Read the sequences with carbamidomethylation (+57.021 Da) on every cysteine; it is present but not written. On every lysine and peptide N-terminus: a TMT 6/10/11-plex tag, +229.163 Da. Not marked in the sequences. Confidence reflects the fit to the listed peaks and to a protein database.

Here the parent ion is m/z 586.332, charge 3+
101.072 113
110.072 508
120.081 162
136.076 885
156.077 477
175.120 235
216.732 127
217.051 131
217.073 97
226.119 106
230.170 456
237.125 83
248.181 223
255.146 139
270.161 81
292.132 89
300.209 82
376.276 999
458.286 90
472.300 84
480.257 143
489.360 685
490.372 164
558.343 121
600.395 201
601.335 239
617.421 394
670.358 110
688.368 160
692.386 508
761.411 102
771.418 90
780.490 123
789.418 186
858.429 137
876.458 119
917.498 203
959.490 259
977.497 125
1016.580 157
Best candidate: EIESTSTYQLK
How sure: 99%
Modifications: only the fixed ones
Elemental formula: C72[13C]8H131N15[15N]2O26
Share of listed intensity explained: 57%
Cleavages seen: 9 of 10
Organism: Rattus norvegicus
Residues whose order the peaks leave open: E1-I2
Annotation:
376.276 y1
489.360 y2
617.421 y3
780.490 y4
472.300 b2
601.335 b3
688.368 b4
789.418 b5
876.458 b6
977.497 b7
600.395 y3-17
670.358 b4-18
771.418 b5-18
858.429 b6-18
959.490 b7-18
101.072 Imm-Q
136.076 Imm-Y
230.170 tag ion

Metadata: The sample was taken from Rattus norvegicus. The study asks how gonadotropin-releasing hormone (GnRH) stimulation changes protein abundance and protein phosphorylation in the rat adenohypophysis, in relation to FSH synthesis and secretion. Male rats received a GnRH analog (gonadorelin) or served as negative controls, three pooled replicates per group. Samples were TMT-labelled, combined, fractionated by high-pH HPLC and analysed for the proteome and an IMAC-enriched phosphoproteome. Sample details: material: adenohypophysis; multiplexed conditions: negative control and GnRH (gonadorelin) treated. The proteins underwent trypsin digestion. Recorded with HCD fragmentation (instrument: Q Exactive HF).